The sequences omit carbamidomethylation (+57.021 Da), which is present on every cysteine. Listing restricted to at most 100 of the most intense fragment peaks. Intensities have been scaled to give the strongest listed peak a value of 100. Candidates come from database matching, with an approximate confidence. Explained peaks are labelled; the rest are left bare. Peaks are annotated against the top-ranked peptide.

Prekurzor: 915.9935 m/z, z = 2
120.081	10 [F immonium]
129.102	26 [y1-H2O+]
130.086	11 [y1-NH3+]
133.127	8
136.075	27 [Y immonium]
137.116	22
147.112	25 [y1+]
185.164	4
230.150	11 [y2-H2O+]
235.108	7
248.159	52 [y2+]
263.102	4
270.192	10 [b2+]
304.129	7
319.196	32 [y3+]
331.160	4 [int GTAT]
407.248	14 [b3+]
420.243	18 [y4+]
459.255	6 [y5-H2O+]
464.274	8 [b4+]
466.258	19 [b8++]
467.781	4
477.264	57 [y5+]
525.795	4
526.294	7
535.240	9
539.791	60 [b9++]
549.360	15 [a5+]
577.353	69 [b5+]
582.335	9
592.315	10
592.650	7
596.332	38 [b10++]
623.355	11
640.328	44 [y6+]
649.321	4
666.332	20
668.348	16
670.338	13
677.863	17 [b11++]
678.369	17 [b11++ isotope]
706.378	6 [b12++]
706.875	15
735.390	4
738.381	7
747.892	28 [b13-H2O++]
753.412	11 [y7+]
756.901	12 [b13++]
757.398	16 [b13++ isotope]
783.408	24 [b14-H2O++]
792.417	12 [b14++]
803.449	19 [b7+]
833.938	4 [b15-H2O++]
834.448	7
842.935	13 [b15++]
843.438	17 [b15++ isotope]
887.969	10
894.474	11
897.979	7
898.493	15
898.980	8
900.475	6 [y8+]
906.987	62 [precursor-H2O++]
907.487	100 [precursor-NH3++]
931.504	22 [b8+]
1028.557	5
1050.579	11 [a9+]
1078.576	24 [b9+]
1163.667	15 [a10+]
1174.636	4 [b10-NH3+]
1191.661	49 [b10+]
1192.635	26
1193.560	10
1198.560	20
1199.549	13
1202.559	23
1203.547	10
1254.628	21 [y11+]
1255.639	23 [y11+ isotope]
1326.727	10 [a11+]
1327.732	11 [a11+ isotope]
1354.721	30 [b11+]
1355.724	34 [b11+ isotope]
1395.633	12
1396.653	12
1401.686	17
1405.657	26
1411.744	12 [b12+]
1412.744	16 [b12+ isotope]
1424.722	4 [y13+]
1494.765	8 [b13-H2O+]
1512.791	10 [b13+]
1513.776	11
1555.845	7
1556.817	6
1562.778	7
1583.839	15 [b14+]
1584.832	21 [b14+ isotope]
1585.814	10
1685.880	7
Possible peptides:
1. RLHGLPEQFLYGTATK: 0.99
Modified residues: none | Elemental formula: C84H131N23O23 | Monoisotopic mass: 1829.9788 Da | Precursor error: -3.5 ppm | Intensity explained: 73% | Bonds covered: 13 of 15 | From protein: DNA topoisomerase 2-beta (TOP2B, Q02880) | Neutral mass: 1829.972 Da | Order taken from the database: R1-L2, P6-E7

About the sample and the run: The sample under study is from Homo sapiens. Sample details: extract: whole proteome; method: triplex SILAC (light/medium/heavy), basic reversed-phase fractionation, Q Exactive; silac mix: light lenalidomide 1 uM, medium lenalidomide 10 uM, heavy DMSO; fraction: 20. Enzyme: trypsin. Spectra were acquired by HCD fragmentation.